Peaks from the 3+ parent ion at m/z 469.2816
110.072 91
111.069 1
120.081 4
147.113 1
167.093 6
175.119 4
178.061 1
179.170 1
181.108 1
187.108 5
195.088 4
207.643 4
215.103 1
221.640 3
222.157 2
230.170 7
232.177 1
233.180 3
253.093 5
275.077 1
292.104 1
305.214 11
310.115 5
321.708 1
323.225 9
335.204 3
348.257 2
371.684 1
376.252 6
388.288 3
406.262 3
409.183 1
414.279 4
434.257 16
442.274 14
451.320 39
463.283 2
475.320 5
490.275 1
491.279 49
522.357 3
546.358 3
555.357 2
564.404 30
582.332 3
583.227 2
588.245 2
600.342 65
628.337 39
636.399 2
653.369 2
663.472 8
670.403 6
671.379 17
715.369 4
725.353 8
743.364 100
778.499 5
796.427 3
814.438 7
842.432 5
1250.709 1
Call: [+304.2071]-EGHDVLK[+304.2071]
How sure: 99%
Other contenders: none in contention
PTMs: a TMTpro tag on the N-terminus and a TMTpro tag on K7; Chemical formula: C50[13C]14H106N12[15N]4O18; Cleavages seen: 6 of 6; Protein: Titin (TTN, A0A9F5I8Y1); Protein positions: 29467-29473; Organism: Python bivittatus
Fragment assignments:
110.072 91 imm. H
111.069 1 unknown
120.081 4 unknown
147.113 1 unknown
167.093 6 internal GH-CO
175.119 4 unknown
178.061 1 unknown
179.170 1 unknown
181.108 1 unknown
187.108 5 internal DV-CO
195.088 4 internal GH
207.643 4 unknown
215.103 1 internal DV
221.640 3 unknown
222.157 2 unknown
230.170 7 unknown
232.177 1 unknown
233.180 3 unknown
253.093 5 internal HD
275.077 1 unknown
292.104 1 unknown
305.214 11 tag ion
310.115 5 internal GHD
321.708 1 unknown
323.225 9 unknown
335.204 3 unknown
348.257 2 unknown
371.684 1 unknown
376.252 6 unknown
388.288 3 unknown
406.262 3 a1
409.183 1 internal GHDV
414.279 4 unknown
434.257 16 b1
442.274 14 unknown
451.320 39 y1
463.283 2 unknown
475.320 5 unknown
490.275 1 unknown
491.279 49 b2
522.357 3 unknown
546.358 3 unknown
555.357 2 unknown
564.404 30 y2
582.332 3 unknown
583.227 2 unknown
588.245 2 unknown
600.342 65 a3
628.337 39 b3
636.399 2 unknown
653.369 2 unknown
663.472 8 y3
670.403 6 unknown
671.379 17 unknown
715.369 4 a4
725.353 8 b4-H2O
743.364 100 b4
778.499 5 y4
796.427 3 unknown
814.438 7 a5
842.432 5 b5
1250.709 1 unknown

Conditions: Organism(s): Python bivittatus. Digestion protease: trypsin. The data come from Q Exactive HF-X. Note that fragments of known charge are reported as if singly charged.